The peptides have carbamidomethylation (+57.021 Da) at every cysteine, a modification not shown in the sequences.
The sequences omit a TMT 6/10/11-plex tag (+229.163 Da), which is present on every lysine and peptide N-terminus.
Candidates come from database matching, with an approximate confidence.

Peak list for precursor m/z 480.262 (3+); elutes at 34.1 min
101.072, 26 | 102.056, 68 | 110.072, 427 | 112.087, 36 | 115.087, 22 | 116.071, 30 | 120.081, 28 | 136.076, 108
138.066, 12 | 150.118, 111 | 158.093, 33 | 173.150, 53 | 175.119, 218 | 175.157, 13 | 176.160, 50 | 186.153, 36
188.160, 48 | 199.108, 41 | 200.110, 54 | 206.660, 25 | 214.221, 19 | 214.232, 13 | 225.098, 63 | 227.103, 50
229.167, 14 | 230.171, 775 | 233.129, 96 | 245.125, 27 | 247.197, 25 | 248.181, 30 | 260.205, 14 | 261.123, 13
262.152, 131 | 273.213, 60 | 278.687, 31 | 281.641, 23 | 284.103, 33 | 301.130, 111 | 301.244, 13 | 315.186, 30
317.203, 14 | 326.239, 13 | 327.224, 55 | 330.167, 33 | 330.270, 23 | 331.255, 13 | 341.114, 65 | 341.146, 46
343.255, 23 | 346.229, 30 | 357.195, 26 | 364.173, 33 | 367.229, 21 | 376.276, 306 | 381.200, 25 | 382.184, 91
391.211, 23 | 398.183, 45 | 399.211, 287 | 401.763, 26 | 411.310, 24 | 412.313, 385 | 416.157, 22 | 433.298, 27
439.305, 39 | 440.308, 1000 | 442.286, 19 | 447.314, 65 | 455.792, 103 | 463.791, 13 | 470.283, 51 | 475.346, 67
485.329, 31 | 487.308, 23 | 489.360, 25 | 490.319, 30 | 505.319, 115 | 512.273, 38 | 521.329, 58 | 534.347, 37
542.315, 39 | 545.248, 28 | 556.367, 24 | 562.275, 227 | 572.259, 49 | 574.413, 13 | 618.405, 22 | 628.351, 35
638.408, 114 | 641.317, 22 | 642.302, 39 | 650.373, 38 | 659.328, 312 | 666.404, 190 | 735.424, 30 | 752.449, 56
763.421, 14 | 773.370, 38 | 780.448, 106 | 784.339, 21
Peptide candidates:
1. PLPENPYHSR (almost certain, 99%)
Molecular formula: C62[13C]4H100N17[15N]O18 | Backbone bonds with an ion: 8 of 9 | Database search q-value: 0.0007 | Source protein: NADH dehydrogenase [ubiquinone] 1 alpha subcomplex subunit 8 (Ndufa8, Q9DCJ5) | Position in protein: 136-145 | Neutral mass: 1437.764 Da | Residues the ladder does not order: P3-E4
Peaks accounted for:
440.31 → b2
230.17 → tag ion
110.07 → immonium H
412.31 → a2
659.33 → y5
399.21 → y3
562.28 → y4
175.12 → y1
666.40 → b4
262.15 → y2
638.41 → a4
301.13 → YH internal
136.08 → immonium Y
780.45 → b5
233.13 → PY-28 internal
382.18 → y3-17
102.06 → immonium E
225.10 → HS internal
752.45 → a5
327.22 → b1
200.11 → y3(2+)
227.10 → PE internal
341.15 → PEN internal
398.18 → PYH internal
199.11 → PE-28 internal
642.30 → y5-17
773.37 → y6
112.09 → immonium R-17
330.17 → y5(2+)
158.09 → y1-17
545.25 → y4-17
245.13 → y2-17
381.20 → y3-18
281.64 → y4(2+)
641.32 → y5-18
763.42 → b5-17
261.12 → PY internal

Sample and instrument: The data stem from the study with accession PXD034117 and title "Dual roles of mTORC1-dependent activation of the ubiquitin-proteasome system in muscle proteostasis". Species of origin: Mus musculus. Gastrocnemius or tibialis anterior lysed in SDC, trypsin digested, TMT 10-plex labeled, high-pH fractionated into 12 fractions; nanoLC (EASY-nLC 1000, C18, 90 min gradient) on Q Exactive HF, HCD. The sample: material: skeletal muscle. Protease: trypsin. What were the spectra measured on? Q Exactive HF.